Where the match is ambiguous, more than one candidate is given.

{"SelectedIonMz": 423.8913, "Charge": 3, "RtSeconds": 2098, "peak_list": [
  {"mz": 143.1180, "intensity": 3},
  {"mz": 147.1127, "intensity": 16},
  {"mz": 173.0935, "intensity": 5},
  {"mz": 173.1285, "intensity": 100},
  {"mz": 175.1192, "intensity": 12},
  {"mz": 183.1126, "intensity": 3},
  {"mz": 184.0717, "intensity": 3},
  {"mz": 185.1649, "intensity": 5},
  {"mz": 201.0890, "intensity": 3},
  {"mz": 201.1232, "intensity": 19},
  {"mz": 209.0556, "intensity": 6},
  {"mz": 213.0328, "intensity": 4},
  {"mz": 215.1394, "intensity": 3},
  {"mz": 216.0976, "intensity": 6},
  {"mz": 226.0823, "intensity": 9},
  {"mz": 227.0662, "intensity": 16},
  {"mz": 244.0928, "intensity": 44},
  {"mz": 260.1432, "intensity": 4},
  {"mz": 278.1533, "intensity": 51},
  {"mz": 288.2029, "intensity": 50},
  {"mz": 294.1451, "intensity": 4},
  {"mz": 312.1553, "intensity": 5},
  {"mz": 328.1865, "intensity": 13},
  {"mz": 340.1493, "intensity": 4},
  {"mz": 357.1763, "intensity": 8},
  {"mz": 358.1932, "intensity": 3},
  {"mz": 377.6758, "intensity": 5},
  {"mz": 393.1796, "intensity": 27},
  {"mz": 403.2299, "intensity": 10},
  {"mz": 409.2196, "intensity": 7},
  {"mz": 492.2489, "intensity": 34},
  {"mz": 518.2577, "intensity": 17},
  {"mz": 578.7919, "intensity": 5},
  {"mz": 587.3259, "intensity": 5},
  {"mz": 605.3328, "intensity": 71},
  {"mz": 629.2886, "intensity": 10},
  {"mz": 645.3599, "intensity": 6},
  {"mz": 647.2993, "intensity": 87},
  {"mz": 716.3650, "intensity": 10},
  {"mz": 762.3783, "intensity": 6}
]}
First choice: IVRDYDVYAR
Confidence: strong, 90%
Alternatives: none found
Modified residues: none | Calculated mass: 1268.6513 Da | Precursor mass error: +0.6 ppm | Bond coverage: 4 of 9 | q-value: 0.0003 | Stretches of unproven order: V2-D6, Y8-A9
Fragment matches: 175.1192 y1+, 409.2196 y3+, 578.7919 y9++, 762.3783 b6+, 185.1649 a2+
Probably co-isolated: DQLVDMK (2+), giving 147.1127 y1+, 244.0928 b2+, 278.1533 y2+, 357.1763 b3+, 393.1796 y3+, 492.2489 y4+, 605.3328 y5+

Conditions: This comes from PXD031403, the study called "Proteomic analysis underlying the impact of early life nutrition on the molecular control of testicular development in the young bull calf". The analysed material came from Bos taurus. Holstein bull calves were fed a high or moderate plane of nutrition for the first 12 weeks of life. Testes parenchyma proteomes were compared to see how early life nutrition affects testicular development. Sample conditions: material: testes parenchyma. Digestion: trypsin. Instrument used: Q Exactive. Fragmentation used: HCD.